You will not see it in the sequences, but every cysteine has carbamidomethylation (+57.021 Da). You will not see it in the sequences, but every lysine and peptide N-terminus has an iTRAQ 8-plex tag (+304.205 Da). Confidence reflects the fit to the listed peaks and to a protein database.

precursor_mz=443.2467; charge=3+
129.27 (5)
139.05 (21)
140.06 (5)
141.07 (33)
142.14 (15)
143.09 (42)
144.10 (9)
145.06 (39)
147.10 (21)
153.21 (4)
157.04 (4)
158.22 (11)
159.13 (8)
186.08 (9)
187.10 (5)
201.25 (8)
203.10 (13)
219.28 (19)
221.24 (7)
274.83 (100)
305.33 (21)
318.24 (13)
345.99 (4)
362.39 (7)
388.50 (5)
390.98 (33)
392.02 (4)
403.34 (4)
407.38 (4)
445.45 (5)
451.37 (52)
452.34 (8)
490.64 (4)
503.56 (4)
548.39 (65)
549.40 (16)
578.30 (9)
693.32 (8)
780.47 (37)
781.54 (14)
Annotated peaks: y1 at 451.37, y2 at 548.39, y2(2+) at 274.83, y3(2+) at 318.24, b1 at 362.39, b3 at 578.30, b4 at 693.32, b5 at 780.47, b5(2+) at 390.98, y1 13C at 452.34, y2 13C at 549.40, b5 13C at 781.54
First choice: GTDDSPK - secure, 99%
Error: -4.4 ppm
Backbone bonds with an ion: 5 of 6
Measured neutral mass: 1326.718 Da
Order not shown by the fragments: T2-D3

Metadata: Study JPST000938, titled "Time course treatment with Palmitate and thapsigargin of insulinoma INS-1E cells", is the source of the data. The sample was prepared from Rattus rattus. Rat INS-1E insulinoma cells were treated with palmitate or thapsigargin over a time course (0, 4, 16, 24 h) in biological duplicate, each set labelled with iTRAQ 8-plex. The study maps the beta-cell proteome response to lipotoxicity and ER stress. Proteins were proteolysed with trypsin. Which instrument and fragmentation? LTQ Orbitrap Velos and CID. Fragment masses are of low resolution, good to about 0.5 m/z.